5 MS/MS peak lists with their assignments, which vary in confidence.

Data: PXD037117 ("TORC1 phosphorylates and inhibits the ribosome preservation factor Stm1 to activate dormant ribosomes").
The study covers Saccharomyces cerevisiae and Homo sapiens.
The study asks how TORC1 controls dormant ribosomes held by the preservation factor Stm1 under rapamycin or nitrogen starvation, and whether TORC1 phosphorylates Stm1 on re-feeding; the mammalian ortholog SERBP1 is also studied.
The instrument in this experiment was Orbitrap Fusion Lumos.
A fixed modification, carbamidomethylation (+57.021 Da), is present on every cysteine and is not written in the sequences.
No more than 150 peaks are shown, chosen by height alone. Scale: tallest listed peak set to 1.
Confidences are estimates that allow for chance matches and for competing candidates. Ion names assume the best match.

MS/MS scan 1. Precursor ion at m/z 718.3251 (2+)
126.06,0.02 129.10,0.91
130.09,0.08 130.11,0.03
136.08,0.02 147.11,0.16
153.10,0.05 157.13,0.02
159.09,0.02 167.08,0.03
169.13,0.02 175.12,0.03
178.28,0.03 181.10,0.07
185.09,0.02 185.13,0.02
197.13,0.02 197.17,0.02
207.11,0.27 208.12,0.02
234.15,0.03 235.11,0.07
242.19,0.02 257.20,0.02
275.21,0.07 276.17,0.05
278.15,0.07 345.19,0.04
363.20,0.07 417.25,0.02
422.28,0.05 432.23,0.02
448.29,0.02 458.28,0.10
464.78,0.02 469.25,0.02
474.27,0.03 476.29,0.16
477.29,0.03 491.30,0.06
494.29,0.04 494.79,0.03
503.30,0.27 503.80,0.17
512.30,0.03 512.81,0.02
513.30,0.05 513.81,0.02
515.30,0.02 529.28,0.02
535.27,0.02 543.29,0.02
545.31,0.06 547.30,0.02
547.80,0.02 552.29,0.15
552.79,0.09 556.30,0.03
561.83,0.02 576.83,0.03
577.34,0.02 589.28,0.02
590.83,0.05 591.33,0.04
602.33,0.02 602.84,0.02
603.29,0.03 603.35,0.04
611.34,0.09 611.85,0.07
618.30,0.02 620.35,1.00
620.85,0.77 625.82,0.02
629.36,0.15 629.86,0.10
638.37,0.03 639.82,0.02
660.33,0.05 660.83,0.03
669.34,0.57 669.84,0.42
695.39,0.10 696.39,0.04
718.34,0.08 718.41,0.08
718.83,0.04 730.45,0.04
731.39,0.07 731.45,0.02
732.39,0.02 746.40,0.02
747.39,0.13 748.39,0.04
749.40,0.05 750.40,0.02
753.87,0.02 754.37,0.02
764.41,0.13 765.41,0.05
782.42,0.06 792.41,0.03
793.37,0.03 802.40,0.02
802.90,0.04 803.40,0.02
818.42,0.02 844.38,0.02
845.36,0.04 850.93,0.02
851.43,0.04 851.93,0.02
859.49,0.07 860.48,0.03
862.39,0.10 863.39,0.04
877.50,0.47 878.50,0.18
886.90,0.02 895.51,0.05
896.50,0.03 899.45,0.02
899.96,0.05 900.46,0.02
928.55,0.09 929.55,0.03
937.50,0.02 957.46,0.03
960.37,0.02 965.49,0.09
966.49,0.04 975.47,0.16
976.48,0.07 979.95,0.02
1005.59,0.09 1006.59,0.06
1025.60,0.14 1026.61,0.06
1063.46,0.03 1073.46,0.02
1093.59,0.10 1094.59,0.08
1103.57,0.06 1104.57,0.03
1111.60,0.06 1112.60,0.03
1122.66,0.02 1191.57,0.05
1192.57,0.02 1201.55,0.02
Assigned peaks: y1 +K = 147.11, y2 +K = 275.21, y3 +F = 422.28, y4 +S(+79.97) = 589.28, y6 +GF = 793.37, y7 +S(+79.97) = 960.37, y8 +L = 1073.46, y9 +K = 1201.55, b2 +SF = 235.11, b3 +K = 363.20, b4 +L = 476.29, y1-H2O = 129.10, y1-NH3 = 130.09, y2-H2O = 257.20, y4-H3PO4 = 491.30, y5-H3PO4 = 638.37, y6-H3PO4 = 695.39, y7-H3PO4 = 862.39, y8-H3PO4 = 975.47, y9-H3PO4 = 1103.57, y9-H3PO4++ = 552.29, y10-H3PO4++ = 625.82, b3-H2O = 345.19, b4-H2O = 458.28, b5-H3PO4 = 545.31, b6-H3PO4 = 602.33, b7-H3PO4 = 749.40, b9-H3PO4 = 1063.46, b10-H3PO4 = 1191.57, a2 = 207.11, a4 = 448.29, p-H3PO4++ = 669.34, y1-H2O isotope = 130.11, a2 isotope = 208.12, b4 isotope = 477.29, y9-H3PO4++ isotope = 552.79, p-H3PO4++ isotope = 669.84, y6-H3PO4 isotope = 696.39, b7-H3PO4 isotope = 750.40, y7-H3PO4 isotope = 863.39, y8-H3PO4 isotope = 976.48, y9-H3PO4 isotope = 1104.57, b10-H3PO4 isotope = 1192.57
Best hit: SFKLS(+79.97)GFS(+79.97)FKK (0.99)
Modified residues: phosphorylation on S5 and phosphorylation on S8
Formula: C62H96N14O21P2
Precursor neutral mass: 1434.636 Da

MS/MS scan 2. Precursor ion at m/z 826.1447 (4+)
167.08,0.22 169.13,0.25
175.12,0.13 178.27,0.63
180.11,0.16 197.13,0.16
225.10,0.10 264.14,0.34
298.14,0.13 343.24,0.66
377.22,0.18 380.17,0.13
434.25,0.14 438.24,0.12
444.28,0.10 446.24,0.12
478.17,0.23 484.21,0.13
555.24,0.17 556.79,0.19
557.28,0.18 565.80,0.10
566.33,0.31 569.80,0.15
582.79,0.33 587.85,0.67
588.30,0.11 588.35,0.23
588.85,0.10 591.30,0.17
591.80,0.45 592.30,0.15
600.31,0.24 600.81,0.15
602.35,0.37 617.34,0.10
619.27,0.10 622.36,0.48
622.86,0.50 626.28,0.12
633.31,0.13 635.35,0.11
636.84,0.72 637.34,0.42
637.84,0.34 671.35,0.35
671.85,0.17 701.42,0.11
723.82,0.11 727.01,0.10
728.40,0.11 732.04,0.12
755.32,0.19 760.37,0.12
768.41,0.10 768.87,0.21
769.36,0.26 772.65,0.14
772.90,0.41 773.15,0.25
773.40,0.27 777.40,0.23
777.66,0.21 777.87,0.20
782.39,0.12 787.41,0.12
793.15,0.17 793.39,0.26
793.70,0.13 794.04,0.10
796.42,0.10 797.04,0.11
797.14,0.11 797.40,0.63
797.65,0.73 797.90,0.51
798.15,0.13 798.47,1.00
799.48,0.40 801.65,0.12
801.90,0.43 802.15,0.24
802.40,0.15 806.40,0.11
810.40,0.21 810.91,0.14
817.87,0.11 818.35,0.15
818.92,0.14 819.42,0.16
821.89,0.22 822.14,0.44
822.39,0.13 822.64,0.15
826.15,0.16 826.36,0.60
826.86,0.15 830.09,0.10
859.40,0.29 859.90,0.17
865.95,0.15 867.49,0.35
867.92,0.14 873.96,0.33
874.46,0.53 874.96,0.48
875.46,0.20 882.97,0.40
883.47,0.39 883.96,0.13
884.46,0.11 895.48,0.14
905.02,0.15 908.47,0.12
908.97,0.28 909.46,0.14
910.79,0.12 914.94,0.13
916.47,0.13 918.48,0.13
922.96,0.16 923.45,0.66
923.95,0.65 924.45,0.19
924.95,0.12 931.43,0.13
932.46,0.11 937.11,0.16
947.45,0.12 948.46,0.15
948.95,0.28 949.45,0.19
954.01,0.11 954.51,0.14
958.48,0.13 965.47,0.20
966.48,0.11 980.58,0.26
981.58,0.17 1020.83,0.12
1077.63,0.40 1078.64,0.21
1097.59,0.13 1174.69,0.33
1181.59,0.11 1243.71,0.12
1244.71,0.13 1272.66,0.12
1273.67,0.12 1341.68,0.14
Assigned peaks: none
Best hit: no peptide assigned
Precursor neutral mass: 3300.550 Da

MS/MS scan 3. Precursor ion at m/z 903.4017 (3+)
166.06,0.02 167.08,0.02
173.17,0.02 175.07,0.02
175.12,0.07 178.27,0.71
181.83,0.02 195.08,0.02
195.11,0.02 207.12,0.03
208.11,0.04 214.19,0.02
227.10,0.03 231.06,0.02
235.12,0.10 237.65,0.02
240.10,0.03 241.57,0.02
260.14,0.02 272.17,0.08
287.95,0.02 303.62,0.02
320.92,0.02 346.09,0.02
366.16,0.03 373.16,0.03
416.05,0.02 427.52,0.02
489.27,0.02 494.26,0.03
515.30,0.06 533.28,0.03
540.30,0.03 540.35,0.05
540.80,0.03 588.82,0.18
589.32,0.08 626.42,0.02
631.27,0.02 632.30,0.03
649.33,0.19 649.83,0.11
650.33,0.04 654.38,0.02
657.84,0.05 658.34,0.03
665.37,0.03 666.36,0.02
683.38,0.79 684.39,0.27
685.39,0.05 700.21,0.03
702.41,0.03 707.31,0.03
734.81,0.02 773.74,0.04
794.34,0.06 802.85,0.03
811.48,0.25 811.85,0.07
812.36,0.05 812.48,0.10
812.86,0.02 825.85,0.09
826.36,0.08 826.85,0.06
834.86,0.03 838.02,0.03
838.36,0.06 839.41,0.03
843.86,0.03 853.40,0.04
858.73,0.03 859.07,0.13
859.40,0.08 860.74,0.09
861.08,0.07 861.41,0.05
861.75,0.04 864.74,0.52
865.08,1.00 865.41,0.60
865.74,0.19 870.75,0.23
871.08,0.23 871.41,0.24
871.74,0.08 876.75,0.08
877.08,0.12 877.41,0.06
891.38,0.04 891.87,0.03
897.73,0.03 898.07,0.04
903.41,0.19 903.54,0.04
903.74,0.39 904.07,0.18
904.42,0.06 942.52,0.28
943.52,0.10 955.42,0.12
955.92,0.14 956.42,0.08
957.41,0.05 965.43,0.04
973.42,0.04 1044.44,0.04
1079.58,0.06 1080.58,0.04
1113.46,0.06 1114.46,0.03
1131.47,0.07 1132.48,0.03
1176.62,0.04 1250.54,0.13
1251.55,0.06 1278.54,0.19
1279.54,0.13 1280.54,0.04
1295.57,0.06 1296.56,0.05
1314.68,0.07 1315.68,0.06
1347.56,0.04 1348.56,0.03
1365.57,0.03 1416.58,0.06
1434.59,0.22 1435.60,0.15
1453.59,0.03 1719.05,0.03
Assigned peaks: y1 +R = 175.12, y5 = 515.30, y7 +PA = 683.38, y8 +K = 811.48, y9 +M = 942.52, y10 +H = 1079.58, y10++ = 540.30, y11++ +P = 588.82, b6 = 707.31, b7 +S = 794.34, b8 +Y = 957.41, b9 +S = 1044.44, b10 +S = 1131.47, b11 +F = 1278.54, b12 +S = 1365.57, y7-H2O = 665.37, y7-NH3 = 666.36, b10-H2O = 1113.46, b12-H2O = 1347.56, b13-H3PO4 = 1434.59, b15-H3PO4++ = 834.86, a11 = 1250.54, p-H3PO4+++ = 870.75, p-NH3+++ = 897.73, p+++ = 903.41, PHM internal = 366.16, PHMK internal = 494.26, y10++ isotope = 540.80, y11++ isotope = 589.32, y7 isotope = 684.39, y7 2nd isotope = 685.39, y8 isotope = 812.48, p-H3PO4+++ isotope = 871.08, p-H3PO4+++ 2nd isotope = 871.41, p-H3PO4+++ 3rd isotope = 871.74, p-NH3+++ isotope = 898.07, p+++ isotope = 903.74, p+++ 2nd isotope = 904.07, p+++ 3rd isotope = 904.42, y9 isotope = 943.52, y10 isotope = 1080.58, b10-H2O isotope = 1114.46, b10 isotope = 1132.48, a11 isotope = 1251.55, b11 isotope = 1279.54, b11 2nd isotope = 1280.54, b12-H2O isotope = 1348.56, b13-H3PO4 isotope = 1435.60
Best hit: GRENYSSYSSFSS(+79.97)PHMKPAPVGSR (0.85); alternatively GRENYSSYSSFS(+79.97)SPHMKPAPVGSR (0.10)
The fragments leave the site open.
Modified residues: phosphorylation on S13
Formula: C113H171N34O40PS
Precursor neutral mass: 2707.183 Da

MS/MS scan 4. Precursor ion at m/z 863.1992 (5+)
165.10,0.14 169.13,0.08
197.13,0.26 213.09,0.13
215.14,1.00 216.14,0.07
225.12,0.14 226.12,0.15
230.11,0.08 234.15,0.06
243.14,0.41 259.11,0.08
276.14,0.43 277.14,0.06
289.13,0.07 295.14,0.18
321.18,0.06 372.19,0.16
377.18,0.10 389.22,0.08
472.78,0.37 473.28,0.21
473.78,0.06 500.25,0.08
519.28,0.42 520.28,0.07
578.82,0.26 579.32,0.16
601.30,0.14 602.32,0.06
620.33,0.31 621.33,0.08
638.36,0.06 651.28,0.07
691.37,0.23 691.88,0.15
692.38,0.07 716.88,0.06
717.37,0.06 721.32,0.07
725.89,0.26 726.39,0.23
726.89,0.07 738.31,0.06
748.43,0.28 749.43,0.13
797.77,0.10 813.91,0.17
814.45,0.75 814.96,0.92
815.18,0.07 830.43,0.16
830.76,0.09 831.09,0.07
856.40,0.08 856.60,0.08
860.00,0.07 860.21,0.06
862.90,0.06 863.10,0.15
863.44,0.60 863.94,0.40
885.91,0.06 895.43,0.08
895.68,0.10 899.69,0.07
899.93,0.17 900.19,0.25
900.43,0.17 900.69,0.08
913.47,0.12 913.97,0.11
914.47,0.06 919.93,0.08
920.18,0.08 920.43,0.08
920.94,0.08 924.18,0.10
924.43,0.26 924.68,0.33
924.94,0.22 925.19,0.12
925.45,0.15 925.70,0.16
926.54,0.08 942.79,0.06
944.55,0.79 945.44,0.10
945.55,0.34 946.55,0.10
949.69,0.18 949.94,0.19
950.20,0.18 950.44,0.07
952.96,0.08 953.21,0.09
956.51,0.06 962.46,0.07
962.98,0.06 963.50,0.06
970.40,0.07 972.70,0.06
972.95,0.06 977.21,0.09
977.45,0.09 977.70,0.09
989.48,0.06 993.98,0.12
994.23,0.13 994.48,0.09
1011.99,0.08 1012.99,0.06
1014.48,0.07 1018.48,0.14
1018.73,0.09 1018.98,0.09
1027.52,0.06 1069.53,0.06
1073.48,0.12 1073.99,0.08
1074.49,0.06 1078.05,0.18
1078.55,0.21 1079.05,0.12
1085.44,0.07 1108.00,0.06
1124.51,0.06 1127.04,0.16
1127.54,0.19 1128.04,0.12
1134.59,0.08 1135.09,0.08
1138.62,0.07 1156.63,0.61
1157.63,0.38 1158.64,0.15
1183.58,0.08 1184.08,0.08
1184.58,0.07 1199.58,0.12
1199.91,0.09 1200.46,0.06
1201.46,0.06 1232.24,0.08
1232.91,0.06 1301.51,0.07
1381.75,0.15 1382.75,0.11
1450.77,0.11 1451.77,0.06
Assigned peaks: none
Best hit: no confident match
Precursor neutral mass: 4310.960 Da

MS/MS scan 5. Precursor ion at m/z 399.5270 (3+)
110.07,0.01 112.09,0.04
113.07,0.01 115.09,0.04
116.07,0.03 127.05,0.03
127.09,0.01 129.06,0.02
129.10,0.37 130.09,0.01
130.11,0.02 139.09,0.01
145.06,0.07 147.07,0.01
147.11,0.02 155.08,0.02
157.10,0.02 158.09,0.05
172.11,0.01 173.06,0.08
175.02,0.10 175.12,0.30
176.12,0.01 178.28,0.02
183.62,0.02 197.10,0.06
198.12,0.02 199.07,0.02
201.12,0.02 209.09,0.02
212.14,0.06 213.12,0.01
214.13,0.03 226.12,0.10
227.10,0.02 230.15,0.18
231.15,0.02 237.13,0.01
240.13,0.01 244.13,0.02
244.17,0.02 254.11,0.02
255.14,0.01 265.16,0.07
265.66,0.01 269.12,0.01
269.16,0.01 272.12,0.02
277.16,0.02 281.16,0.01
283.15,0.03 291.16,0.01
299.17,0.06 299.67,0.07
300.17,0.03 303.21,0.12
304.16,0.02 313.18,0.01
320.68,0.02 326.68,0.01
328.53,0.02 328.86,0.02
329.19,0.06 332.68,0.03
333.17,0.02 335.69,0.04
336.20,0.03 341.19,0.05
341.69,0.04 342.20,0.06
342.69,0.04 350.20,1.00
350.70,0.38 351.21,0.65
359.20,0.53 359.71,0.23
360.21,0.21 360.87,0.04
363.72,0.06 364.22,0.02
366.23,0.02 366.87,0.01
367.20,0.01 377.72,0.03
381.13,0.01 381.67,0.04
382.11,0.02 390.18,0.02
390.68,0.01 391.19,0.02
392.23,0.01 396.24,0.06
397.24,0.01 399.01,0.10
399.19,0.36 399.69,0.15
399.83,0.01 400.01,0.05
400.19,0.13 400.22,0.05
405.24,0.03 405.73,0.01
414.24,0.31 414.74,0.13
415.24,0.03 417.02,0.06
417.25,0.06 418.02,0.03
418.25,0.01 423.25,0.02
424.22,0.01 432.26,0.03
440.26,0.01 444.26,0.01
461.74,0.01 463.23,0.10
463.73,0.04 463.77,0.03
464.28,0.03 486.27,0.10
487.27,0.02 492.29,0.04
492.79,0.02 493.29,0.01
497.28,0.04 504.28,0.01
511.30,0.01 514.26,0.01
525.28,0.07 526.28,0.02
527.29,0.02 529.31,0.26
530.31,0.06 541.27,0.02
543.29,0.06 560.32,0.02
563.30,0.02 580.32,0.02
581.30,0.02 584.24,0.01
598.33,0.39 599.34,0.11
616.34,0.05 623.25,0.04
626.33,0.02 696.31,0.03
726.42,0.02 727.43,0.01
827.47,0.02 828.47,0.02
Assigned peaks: none
Best hit: unknown
Precursor neutral mass: 1195.559 Da